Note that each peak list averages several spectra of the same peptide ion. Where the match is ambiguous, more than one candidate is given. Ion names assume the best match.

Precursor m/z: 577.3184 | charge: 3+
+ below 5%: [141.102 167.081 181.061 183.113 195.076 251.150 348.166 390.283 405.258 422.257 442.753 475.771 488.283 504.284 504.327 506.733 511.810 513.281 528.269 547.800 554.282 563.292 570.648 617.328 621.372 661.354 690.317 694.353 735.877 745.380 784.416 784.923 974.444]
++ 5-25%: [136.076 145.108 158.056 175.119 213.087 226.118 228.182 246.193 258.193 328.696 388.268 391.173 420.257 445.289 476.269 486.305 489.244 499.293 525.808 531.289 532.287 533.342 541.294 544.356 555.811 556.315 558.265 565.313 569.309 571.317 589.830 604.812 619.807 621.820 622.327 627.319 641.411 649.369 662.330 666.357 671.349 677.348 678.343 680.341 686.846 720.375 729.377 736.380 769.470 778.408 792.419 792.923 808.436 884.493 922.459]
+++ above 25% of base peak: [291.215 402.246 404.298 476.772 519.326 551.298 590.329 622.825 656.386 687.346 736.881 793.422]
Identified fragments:
291.215  y1
420.257  y2
551.298  y3
680.341  y4
476.772  y5(2+)
541.294  y6(2+)
622.825  y7(2+)
687.346  y8(2+)
736.881  y9(2+)
258.193  b1
486.305  b3
649.369  b4
778.408  b5
525.808  b6(2+)
590.329  b7(2+)
720.375  b9(2+)
402.246  y2-18
662.330  y4-18
532.287  y6-18(2+)
678.343  y8-18(2+)
621.372  a4
571.317  precursor-18(3+)
513.281  int. EK(itraq4)E-18
531.289  int. EK(itraq4)E
565.313  int. YEK(itraq4)
694.353  int. EYEK(itraq4)
136.076  immonium Y
145.108  whole tag
Candidate peptides:
1. (itraq4)-IVEYEK(itraq4)EMEK(itraq4)	secure
Mods: an iTRAQ 4-plex tag on the N-terminus, an iTRAQ 4-plex tag on K6 and an iTRAQ 4-plex tag on K10; Share of listed intensity explained: 50%

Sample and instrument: Taxonomy: Plasmodium falciparum. These are HCD spectra.